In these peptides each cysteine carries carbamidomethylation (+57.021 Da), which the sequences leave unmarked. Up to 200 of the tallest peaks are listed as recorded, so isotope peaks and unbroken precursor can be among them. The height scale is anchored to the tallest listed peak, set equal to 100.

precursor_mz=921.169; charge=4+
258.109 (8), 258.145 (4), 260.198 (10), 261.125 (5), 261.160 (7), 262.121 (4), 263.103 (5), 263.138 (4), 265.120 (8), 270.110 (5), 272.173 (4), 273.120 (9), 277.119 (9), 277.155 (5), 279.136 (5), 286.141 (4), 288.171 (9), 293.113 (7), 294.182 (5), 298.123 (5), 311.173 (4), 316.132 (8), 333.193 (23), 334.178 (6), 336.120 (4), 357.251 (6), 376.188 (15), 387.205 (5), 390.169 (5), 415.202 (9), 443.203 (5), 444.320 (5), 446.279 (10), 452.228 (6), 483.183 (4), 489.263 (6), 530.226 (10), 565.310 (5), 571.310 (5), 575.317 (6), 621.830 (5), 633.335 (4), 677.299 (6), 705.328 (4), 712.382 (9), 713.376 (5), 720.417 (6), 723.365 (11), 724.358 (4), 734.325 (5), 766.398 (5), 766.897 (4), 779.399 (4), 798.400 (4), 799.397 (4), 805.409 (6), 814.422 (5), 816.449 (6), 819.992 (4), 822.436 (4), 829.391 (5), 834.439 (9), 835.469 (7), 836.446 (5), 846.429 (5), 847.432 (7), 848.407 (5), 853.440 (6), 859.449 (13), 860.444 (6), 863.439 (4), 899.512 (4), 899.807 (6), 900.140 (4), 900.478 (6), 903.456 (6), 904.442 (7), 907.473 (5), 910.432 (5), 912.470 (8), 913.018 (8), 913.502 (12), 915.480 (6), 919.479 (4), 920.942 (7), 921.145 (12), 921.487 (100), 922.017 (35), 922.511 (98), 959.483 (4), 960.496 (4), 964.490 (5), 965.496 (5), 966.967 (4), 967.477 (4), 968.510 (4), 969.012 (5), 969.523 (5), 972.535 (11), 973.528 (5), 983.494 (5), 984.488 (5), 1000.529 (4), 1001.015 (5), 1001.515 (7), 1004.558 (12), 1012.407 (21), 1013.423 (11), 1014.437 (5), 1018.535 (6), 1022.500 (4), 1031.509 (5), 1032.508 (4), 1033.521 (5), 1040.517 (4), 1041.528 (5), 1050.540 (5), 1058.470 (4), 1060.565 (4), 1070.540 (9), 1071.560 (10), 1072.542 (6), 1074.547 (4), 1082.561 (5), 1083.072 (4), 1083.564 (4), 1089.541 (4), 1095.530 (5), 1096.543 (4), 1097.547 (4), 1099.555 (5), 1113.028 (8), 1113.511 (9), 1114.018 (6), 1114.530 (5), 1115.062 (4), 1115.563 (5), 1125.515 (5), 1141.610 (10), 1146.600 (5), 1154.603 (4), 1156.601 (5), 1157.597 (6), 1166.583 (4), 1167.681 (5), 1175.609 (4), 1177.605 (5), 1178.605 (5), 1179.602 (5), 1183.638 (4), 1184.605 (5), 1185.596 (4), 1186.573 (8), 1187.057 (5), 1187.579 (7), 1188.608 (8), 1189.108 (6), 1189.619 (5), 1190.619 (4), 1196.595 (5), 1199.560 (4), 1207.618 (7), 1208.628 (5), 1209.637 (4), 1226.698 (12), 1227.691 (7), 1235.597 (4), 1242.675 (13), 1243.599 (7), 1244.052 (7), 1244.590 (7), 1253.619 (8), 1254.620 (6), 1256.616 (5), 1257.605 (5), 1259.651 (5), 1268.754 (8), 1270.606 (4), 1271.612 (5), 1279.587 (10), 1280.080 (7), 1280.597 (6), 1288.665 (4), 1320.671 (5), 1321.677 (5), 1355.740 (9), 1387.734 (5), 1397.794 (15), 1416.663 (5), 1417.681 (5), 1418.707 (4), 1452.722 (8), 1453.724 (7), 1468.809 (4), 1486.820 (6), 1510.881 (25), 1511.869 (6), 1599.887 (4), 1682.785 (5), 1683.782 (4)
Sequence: SPMVDFGYDIANFYEIHHEYGTMEDFEALLK (confidence 99%)
PTMs: none
Theoretical neutral mass: 3680.6480 Da
Explained intensity: 13%
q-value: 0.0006
Protein match: alpha-glucosidase (BmMal1, H9J0L9)
Position in protein: 78-108
Species: Bombyx mori
Order taken from the database: S1-M3, Y8-D9, Y14-E15, H18-E19, F26-E27, A28-L29, L30-K31
Peak identities: y2 260.198, b3-H2O 298.123, b3 316.132, a4 387.205, b4 415.202, y4 444.320, b5 530.226, b6 677.299, y6 720.417, b7 734.325, y20 3+ 829.391, y7 835.469, y15 2+ 910.432, y8 964.490, y8 isotope 965.496, y16 2+ 966.967, y16 2+ isotope 967.477, b9 1012.407, y17-H2O 2+ 1022.500, y9 1095.530, y18 2+ 1113.028, b10 1125.515, y19 2+ 1186.573, y10 1196.595, y11-H2O 1235.597, y11 1253.619, y11 isotope 1254.620, y12 1416.663, y14 1682.785, y14 isotope 1683.782

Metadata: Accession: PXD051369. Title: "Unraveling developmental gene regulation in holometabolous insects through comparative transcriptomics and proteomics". Taxonomy: Bombyx mori. Sample details: material: whole animal; time: pupa, day 3 post-pupation; stage: pupa. Digestion of the proteins employed trypsin. How were the spectra acquired? On Orbitrap Exploris 480, using HCD.